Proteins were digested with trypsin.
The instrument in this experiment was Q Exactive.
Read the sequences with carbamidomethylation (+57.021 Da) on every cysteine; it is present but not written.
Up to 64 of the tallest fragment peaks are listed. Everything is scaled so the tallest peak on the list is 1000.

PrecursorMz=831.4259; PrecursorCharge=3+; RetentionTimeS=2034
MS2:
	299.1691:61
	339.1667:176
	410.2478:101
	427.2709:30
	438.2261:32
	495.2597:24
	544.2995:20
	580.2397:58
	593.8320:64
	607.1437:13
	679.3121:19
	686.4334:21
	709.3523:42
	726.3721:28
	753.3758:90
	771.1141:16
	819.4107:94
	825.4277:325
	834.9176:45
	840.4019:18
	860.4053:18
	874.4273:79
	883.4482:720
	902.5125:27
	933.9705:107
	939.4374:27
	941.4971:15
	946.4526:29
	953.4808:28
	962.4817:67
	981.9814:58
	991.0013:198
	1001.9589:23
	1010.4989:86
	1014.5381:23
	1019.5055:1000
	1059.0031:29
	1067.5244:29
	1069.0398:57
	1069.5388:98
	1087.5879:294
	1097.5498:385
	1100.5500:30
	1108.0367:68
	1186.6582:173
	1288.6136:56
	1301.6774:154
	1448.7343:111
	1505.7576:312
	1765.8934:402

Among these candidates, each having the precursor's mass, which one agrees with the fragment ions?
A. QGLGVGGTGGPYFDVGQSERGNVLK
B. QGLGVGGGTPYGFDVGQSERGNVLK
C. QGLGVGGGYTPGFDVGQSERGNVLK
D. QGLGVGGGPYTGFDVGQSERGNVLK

It's B: QGLGVGGGTPYGFDVGQSERGNVLK.

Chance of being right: 99%
Identified fragments:
299.1691  b3
339.1667  b4-NH3
438.2261  b5-NH3
495.2597  b6-NH3
544.2995  y10++
580.2397  internal PYGFD
593.8320  y11++
679.3121  internal PYGFDV
686.4334  y6
709.3523  b9-H2O
753.3758  y14++
825.4277  precursor-H2O+++
834.9176  y15++
874.4273  y16-H2O++
883.4482  y16++
902.5125  y8
933.9705  y17++
953.4808  y18-H2O++
962.4817  y18++
981.9814  b20++
991.0013  y19++
1001.9589  b21-NH3++
1010.4989  b21++
1019.5055  y20++
1059.0031  b22-NH3++
1069.0398  y21++
1069.5388  y21++ M+1
1087.5879  y10
1097.5498  y22++
1108.0367  b23-H2O++
1186.6582  y11
1288.6136  b14-H2O
1301.6774  y12
1448.7343  y13
1505.7576  y14
1765.8934  y16